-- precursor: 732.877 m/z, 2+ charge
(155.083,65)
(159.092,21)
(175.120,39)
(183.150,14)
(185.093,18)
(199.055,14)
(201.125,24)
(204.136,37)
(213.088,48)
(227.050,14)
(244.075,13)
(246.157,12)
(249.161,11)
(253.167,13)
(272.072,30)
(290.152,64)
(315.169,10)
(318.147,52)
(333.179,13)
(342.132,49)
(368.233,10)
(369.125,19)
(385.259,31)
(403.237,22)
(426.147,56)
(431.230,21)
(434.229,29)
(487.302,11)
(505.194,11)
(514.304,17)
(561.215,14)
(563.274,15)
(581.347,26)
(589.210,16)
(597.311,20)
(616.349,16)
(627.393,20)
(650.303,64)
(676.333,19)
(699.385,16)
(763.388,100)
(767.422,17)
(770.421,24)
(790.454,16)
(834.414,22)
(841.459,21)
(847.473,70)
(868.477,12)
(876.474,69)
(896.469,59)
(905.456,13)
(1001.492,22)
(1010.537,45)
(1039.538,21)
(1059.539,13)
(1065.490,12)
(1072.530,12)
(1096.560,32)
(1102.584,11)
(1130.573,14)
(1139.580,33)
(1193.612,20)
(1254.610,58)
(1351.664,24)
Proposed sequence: IPDEYGYLEPIR (prob. 99%)
Modifications: none; Explained intensity: 26%; Protein's organism: Bombyx mori; Precursor neutral mass: 1463.739 Da
Fragment assignments:
m/z 175.120: y1
m/z 183.150: a2
m/z 342.132: int(PDE)
m/z 368.233: y3-NH3
m/z 385.259: y3
m/z 505.194: int(PDEY)
m/z 514.304: y4
m/z 627.393: y5
m/z 676.333: y11++
m/z 790.454: y6
m/z 847.473: y7
m/z 1010.537: y8
m/z 1139.580: y9
m/z 1254.610: y10
m/z 1351.664: y11

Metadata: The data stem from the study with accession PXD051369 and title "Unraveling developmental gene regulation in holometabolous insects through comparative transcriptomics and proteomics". The biological material was derived from Bombyx mori. The sample: material: whole animal; time: egg, freshly laid (white); stage: egg. The peptides come from proteins digested with trypsin. For these measurements the instrument was Orbitrap Exploris 480 and fragmentation was done by HCD.